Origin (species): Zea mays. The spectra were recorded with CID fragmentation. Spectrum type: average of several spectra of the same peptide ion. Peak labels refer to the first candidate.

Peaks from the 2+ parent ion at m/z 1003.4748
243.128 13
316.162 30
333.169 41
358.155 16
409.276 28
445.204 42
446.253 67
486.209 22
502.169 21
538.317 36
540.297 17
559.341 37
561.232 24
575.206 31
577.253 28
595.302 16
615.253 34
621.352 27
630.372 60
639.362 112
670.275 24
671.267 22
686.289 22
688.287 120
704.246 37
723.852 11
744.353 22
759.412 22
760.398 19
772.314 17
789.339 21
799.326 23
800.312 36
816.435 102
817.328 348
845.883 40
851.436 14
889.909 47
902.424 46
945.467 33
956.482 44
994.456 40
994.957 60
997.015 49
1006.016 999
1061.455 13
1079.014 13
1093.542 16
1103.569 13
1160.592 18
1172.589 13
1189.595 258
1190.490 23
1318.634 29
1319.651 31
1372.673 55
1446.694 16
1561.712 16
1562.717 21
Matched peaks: 333.169 y3 | 446.253 y4 | 559.341 y5 | 630.372 y6 | 759.412 y7 | 816.435 y8 | 945.467 y9 | 1189.595 y11 | 595.302 y11++ | 1318.634 y12 | 1446.694 y13 | 723.852 y13++ | 1561.712 y14 | 845.883 y15++ | 902.424 y16++ | 316.162 b3 | 445.204 b4 | 688.287 b6 | 817.328 b7 | 1061.455 b9 | 1190.490 b10 | 670.275 b6-H2O | 671.267 b6-NH3 | 799.326 b7-H2O | 800.312 b7-NH3 | 789.339 a7 | 994.456 precursor-H2O++ | 994.957 precursor-NH3++ | 243.128 int(IE) | 358.155 int(IED) | 486.209 int(IEDQ) | 502.169 int(EDQE) | 1319.651 y12 isotope | 1562.717 y14 isotope
Call: AMIEDQEPFEGEALLDAK, 0.99
Modifications: none | Chemical formula: C87H136N20O32S | Calculated mass: 2004.9350 Da | Bonds covered: 13 of 17 | Residues the ladder does not order: A1-M2, P8-F9, D16-K18